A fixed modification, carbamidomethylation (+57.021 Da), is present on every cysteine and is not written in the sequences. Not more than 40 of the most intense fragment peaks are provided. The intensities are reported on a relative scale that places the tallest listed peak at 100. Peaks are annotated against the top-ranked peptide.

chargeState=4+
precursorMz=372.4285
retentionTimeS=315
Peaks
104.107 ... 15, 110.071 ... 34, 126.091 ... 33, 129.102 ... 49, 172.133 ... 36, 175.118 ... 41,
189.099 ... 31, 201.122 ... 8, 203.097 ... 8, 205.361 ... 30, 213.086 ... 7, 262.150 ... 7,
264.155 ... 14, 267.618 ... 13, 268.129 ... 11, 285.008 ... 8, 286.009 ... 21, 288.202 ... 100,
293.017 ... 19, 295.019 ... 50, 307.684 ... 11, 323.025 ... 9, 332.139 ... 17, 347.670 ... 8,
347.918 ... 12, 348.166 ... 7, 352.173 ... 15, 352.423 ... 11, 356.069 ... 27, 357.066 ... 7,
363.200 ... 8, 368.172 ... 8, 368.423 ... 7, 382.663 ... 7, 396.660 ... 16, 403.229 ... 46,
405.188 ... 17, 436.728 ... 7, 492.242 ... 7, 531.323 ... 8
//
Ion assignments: no assignments
Putative peptide: no reliable match

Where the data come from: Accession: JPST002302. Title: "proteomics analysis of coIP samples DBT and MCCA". Species of origin: Mus musculus. Experimental condition: genotype: wild type; treatment: anti-MCCA antibody pull-down. Proteins were digested with trypsin. Acquisition details: instrument Q Exactive, fragmentation HCD.